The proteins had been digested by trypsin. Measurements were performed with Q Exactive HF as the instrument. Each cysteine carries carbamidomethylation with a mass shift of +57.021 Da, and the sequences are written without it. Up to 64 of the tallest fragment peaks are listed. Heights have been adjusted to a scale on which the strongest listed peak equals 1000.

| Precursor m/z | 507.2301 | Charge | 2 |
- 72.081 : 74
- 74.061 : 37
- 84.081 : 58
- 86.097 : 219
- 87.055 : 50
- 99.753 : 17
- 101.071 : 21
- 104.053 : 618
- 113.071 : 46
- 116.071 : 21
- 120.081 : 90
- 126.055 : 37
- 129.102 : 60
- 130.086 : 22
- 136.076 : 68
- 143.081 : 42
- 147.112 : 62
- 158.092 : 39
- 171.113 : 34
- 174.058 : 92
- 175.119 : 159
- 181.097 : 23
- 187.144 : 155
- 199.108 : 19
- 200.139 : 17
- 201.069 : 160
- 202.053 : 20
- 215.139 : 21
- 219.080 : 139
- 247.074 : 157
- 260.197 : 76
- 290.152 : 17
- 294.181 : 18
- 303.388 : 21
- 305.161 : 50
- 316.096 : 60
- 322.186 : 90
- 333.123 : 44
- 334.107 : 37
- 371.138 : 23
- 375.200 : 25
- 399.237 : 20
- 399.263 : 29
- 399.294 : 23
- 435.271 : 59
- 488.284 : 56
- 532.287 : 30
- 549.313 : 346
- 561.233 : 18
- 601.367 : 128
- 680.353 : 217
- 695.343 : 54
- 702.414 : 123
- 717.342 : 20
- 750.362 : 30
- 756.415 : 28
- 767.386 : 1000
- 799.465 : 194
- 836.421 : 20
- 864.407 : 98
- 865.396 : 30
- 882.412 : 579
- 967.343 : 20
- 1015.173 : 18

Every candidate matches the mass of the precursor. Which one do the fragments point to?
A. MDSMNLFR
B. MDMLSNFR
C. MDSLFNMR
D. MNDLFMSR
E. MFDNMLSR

A, sequence MDSMNLFR.

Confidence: firm
Peak labels: 175.119 y1, 322.186 y2, 435.271 y3, 549.313 y4, 680.353 y5, 767.386 y6, 882.412 y7, 247.074 b2, 334.107 b3, 158.092 y1-17, 305.161 y2-17, 532.287 y4-17, 750.362 y6-17, 864.407 y7-18, 316.096 b3-18, 219.080 a2, 333.123 internal SMN, 86.097 imm. L/I, 87.055 imm. N, 104.053 imm. M, 120.081 imm. F
Further peaks fit a co-eluting peptide: TLPTLLAER [z=2] - 215.139 b2, 375.200 y3, 488.284 y4, 601.367 y5, 702.414 y6, 799.465 y7